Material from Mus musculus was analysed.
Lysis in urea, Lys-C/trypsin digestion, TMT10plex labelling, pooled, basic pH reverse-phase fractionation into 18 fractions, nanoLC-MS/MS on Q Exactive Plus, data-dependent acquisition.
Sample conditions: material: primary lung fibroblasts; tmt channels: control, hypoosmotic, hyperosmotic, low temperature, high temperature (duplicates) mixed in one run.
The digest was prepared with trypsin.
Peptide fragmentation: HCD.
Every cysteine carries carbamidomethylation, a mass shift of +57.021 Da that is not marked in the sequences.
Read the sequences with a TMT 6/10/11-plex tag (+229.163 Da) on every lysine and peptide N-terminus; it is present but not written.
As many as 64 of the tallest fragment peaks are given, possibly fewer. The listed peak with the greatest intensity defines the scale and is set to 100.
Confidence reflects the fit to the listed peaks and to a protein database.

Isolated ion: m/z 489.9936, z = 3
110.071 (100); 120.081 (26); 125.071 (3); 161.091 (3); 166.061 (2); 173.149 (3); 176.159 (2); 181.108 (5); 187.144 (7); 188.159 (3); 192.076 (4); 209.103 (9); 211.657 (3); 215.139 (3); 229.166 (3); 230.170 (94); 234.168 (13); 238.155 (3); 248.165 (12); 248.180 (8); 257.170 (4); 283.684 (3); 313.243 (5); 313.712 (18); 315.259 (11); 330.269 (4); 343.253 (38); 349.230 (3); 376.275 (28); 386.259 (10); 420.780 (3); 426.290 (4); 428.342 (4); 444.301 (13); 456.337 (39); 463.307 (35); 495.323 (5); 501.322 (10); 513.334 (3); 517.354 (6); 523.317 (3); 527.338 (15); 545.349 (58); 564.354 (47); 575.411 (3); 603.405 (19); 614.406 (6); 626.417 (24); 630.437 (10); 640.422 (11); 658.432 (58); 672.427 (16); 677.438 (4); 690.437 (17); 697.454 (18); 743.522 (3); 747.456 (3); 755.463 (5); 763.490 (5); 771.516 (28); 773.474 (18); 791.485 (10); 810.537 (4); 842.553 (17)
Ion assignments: 110.071 (imm(H)); 181.108 (internal AH-CO); 187.144 (internal TL-CO); 209.103 (internal AH); 215.139 (internal TL); 230.170 (whole tag); 313.712 (y3++); 315.259 (a1+); 343.253 (b1+); 349.230 (y4++); 426.290 (b2-H2O+); 444.301 (b2+); 495.323 (internal HK); 517.354 (a3+); 527.338 (b3-H2O+); 545.349 (b3+); 626.417 (y3+); 630.437 (a4+); 640.422 (b4-H2O+); 658.432 (b4+); 697.454 (y4+); 743.522 (a5+); 771.516 (b5+); 810.537 (y5+); 842.553 (b6+)
Best match: LTTLLAHKL (very high)
Theoretical neutral mass: 1466.9590 Da | Share of listed intensity explained: 59% | Bonds covered: 6 of 8 | Observed mass: 1466.959 Da | Order taken from the database: H7-L9
Probable co-eluting peptide: LIFSTITSK, charge 3, m/z 489.98; its peaks: 376.275 (y1+); 456.337 (b2+); 463.307 (y2+); 564.354 (y3+); 603.405 (b3+); 677.438 (y4+); 690.437 (b4+); 791.485 (b5+)